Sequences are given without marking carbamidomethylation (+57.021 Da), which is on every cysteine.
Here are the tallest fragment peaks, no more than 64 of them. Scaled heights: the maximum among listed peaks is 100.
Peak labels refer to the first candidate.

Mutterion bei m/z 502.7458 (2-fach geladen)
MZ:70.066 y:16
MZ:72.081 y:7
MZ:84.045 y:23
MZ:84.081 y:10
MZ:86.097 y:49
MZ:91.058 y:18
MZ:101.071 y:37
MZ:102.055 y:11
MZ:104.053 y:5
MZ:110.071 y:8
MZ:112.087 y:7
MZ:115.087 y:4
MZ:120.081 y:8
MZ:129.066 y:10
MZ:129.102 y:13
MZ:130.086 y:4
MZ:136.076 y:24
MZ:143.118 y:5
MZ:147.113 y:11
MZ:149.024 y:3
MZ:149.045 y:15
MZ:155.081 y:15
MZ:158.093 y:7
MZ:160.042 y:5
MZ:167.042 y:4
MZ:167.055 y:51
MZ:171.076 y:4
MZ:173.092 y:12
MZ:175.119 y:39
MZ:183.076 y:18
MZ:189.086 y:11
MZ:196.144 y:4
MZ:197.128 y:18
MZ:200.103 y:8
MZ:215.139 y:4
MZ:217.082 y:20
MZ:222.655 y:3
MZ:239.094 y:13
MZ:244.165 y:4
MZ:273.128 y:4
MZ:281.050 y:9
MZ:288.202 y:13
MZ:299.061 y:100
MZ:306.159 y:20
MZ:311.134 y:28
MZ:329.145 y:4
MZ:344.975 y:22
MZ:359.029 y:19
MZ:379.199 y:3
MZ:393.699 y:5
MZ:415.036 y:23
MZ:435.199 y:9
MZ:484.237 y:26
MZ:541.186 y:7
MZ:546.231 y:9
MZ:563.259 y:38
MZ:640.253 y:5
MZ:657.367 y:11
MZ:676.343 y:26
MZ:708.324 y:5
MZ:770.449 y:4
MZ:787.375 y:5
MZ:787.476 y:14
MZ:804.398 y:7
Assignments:
ion	m/z
y1	175.119
y2	306.159
y3	435.199
y4	563.259
y5	676.343
y6	804.398
b3	329.145
y1-NH3	158.093
y4-NH3	546.231
y4-H2O^2	273.128
y6-NH3	787.375
y6-H2O^2	393.699
b2-H2O	183.076
b3-H2O	311.134
a1	102.055
a2	173.092
imm(E-H2O)	84.045
imm(L/I)	86.097
imm(Q)	101.071
imm(M)	104.053
imm(R-NH3)	112.087
Top candidate: EAQIQEMR (0.99)
Formula: C40H69N13O15S | Mass error: +1.4 ppm | Bond coverage: 6 of 7 | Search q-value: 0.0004 | Measured neutral mass: 1003.477 Da | Residues whose order the peaks leave open: E1-A2

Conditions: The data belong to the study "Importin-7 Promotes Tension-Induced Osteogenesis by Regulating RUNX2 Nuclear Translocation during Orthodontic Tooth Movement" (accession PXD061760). The sample was prepared from Rattus norvegicus. Conditions of this sample: material: bone marrow mesenchymal stem cells (lysate); pull-down: IgG control; extract: immunoprecipitate. Digestion was done with trypsin. Spectra from Q Exactive. Fragment m/z values are singly charged equivalents where a charge could be assigned, and as recorded otherwise.